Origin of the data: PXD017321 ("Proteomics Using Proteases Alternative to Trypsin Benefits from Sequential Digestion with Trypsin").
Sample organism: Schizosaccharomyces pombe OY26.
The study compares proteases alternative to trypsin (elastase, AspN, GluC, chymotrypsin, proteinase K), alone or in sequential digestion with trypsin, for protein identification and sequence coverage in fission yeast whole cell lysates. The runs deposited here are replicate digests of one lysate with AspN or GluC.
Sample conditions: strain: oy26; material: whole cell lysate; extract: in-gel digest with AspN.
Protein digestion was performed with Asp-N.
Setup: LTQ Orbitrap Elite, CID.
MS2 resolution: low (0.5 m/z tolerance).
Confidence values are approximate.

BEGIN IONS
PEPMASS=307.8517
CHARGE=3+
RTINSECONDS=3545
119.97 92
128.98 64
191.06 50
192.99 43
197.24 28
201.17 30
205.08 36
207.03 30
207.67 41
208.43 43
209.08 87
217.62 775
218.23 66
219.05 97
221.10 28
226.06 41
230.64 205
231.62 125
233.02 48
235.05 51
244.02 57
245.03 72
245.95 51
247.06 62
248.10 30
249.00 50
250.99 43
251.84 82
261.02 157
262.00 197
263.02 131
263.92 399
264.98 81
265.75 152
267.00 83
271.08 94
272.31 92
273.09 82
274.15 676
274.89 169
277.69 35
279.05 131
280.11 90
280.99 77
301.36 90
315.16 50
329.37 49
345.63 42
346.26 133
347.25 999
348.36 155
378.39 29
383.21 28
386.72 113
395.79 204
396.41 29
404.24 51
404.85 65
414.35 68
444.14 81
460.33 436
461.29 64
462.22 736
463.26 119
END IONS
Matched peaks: 219.05 (y2+); 347.25 (y3+); 460.33 (y4+); 230.64 (y4++); 315.16 (b3+); 462.22 (b4+); 395.79 (b7++); 119.97 (imm(F)); 461.29 (y4+ isotope); 463.26 (b4+ isotope)
Possible identities:
1. DKAFIKSL, 99%
Mods: none
Error: +0.2 ppm
Intensity explained: 35%
Backbone bonds with an ion: 5 of 7
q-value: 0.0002
Protein match: Eukaryotic translation initiation factor 3 subunit C (nip1, O14164)
Residues: 241-248
Organism: Schizosaccharomyces pombe
Neutral mass: 920.533 Da